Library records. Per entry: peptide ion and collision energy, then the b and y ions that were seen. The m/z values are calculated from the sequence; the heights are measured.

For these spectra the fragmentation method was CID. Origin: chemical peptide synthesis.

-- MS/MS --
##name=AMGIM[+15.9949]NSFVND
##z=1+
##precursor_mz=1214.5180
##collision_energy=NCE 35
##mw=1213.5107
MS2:
494.225:2 "y4"
520.226:5 "b5"
634.269:10 "b6"
695.299:8 "y6"
721.301:13 "b7"
842.335:18 "y7"
868.369:33 "b8"
955.419:6 "y8"
967.438:100 "b9"
1012.440:24 "y9"
1081.480:79 "b10"
1143.481:3 "y10"

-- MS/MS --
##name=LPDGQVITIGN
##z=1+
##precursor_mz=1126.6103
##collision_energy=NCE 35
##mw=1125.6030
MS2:
511.251:7 "b5"
610.320:37 "b6"
723.404:34 "b7"
801.446:1 "y8"
824.451:34 "b8"
937.535:100 "b9"
994.557:20 "b10"
1013.526:2 "y10"

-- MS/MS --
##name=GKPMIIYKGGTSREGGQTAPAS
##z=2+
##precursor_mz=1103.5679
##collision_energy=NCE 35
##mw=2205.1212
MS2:
527.301:5 "b5"
640.385:8 "b6"
788.419:3 "b15++"
803.448:12 "b7"
817.369:1 "y9"
880.959:10 "b17++"
931.543:23 "b8"
967.002:100 "b19++"
973.470:4 "y10"
988.565:6 "b9"
1011.010:47 "y20++"
1015.528:3 "b20++"
1045.586:3 "b10"
1051.047:31 "b21++"
1060.502:5 "y11"
1075.057:2 "y21++"
1146.634:2 "b11"
1161.549:4 "y12"
1218.571:11 "y13"
1233.666:2 "b12"
1275.592:58 "y14"
1389.767:4 "b13"
1403.687:20 "y15"
1518.810:7 "b14"
1566.751:20 "y16"
1575.831:3 "b15"
1679.835:14 "y17"
1760.911:2 "b17"
1792.919:2 "y18"
1932.996:3 "b19"

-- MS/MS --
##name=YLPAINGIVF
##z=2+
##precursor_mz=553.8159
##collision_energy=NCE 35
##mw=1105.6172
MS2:
166.086:22 "y1"
265.155:42 "y2"
277.155:17 "b2"
374.207:5 "b3"
378.239:3 "y3"
435.260:29 "y4"
445.245:58 "b4"
558.329:10 "b5"
662.387:9 "y6"
672.372:28 "b6"
729.393:2 "b7"
733.424:2 "y7"
830.477:13 "y8"
842.477:58 "b8"
941.545:100 "b9"
943.561:2 "y9"

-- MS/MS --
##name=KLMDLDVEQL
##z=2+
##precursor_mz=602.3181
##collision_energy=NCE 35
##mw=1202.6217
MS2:
242.186:11 "b2"
260.160:8 "y2"
358.686:36 "b6++"
373.227:6 "b3"
389.203:12 "y3"
408.220:3 "b7++"
472.742:24 "b8++"
488.254:20 "b4"
536.771:100 "b9++"
716.365:12 "b6"
815.433:34 "b7"
831.409:5 "y7"
944.476:33 "b8"
962.450:2 "y8"
1072.534:11 "b9"

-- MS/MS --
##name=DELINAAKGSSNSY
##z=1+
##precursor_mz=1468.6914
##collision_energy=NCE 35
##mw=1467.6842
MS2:
470.188:1 "y4"
471.245:2 "b4"
557.220:1 "y5"
585.288:2 "b5"
614.242:14 "y6"
656.325:23 "b6"
727.362:30 "b7"
742.337:100 "y7"
813.374:64 "y8"
855.457:6 "b8"
884.411:40 "y9"
912.479:33 "b9"
998.454:72 "y10"
999.511:33 "b10"
1086.543:9 "b11"
1111.538:25 "y11"
1200.585:38 "b12"
1224.622:49 "y12"
1287.618:22 "b13"
1353.664:87 "y13"

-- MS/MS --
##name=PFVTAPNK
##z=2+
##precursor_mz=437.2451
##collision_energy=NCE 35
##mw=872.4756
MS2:
147.113:1 "y1"
245.128:63 "b2"
261.156:2 "y2"
315.184:2 "y6++"
344.197:27 "b3"
358.208:14 "y3"
388.719:2 "y7++"
429.246:19 "y4"
445.245:3 "b4"
516.282:6 "b5"
530.293:62 "y5"
629.362:100 "y6"
727.377:2 "b7"
776.430:17 "y7"

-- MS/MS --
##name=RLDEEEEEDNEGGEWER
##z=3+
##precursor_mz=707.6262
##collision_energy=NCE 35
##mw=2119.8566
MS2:
245.624:2 "y3++"
304.162:8 "y2"
385.219:2 "b3"
386.677:1 "b6++"
431.688:3 "y7++"
451.199:4 "b7++"
488.710:5 "y8++"
490.241:25 "y3"
514.262:3 "b4"
515.720:11 "b8++"
546.223:6 "y9++"
573.233:12 "b9++"
610.744:4 "y10++"
619.283:8 "y4"
630.255:13 "b10++"
643.305:9 "b5"
675.266:14 "y11++"
676.305:35 "y5"
694.776:100 "b11++"
723.287:13 "b12++"
733.326:70 "y6"
739.787:4 "y12++"
751.797:7 "b13++"
772.347:10 "b6"
816.319:25 "b14++"
862.369:8 "y7"
901.390:18 "b7"
909.358:15 "b15++"
926.343:1 "y15++"
973.880:28 "b16++"
976.412:5 "y8"
1030.432:7 "b8"
1091.439:4 "y9"
1145.459:6 "b9"
1259.502:3 "b10"

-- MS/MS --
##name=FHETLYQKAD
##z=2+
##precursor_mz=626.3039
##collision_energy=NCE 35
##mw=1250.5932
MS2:
205.082:2 "y2"
285.135:47 "b2"
333.177:14 "y3"
396.190:6 "b6++"
414.177:25 "b3"
461.235:7 "y4"
515.225:10 "b4"
524.267:8 "b8++"
552.770:20 "y9++"
559.785:100 "b9++"
737.383:7 "y6"
791.372:16 "b6"
838.430:25 "y7"
919.431:31 "b7"
967.473:44 "y8"
1047.526:6 "b8"

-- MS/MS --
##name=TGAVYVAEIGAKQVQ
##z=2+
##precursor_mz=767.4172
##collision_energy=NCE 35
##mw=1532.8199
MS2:
246.145:2 "y2"
329.182:3 "b4"
374.203:2 "y3"
492.245:3 "b5"
502.298:6 "y4"
573.336:6 "y5"
580.819:5 "b12++"
591.314:8 "b6"
630.357:13 "y6"
644.848:100 "b13++"
662.351:5 "b7"
694.383:71 "b14++"
743.441:4 "y7"
791.393:6 "b8"
872.484:2 "y8"
904.477:23 "b9"
943.521:6 "y9"
961.499:8 "b10"
1032.536:16 "b11"
1042.589:2 "y10"
1160.631:17 "b12"
1205.652:2 "y11"
1288.690:21 "b13"
1387.758:13 "b14"

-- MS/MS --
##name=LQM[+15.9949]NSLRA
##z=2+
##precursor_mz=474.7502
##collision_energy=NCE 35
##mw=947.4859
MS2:
242.150:41 "b2"
246.156:12 "y2"
354.179:3 "y6++"
359.240:7 "y3"
389.185:8 "b3"
418.208:33 "y7++"
430.226:44 "b7++"
446.272:8 "y4"
503.228:2 "b4"
560.315:23 "y5"
590.260:3 "b5"
703.344:3 "b6"
707.350:100 "y6"
835.409:2 "y7"

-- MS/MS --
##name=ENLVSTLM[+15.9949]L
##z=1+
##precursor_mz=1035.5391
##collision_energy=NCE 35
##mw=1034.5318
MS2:
357.177:3 "b3"
392.221:17 "y3"
456.245:3 "b4"
493.269:18 "y4"
543.277:6 "b5"
580.301:90 "y5"
644.325:12 "b6"
679.370:22 "y6"
757.409:56 "b7"
792.454:20 "y7"
904.444:100 "b8"
906.496:5 "y8"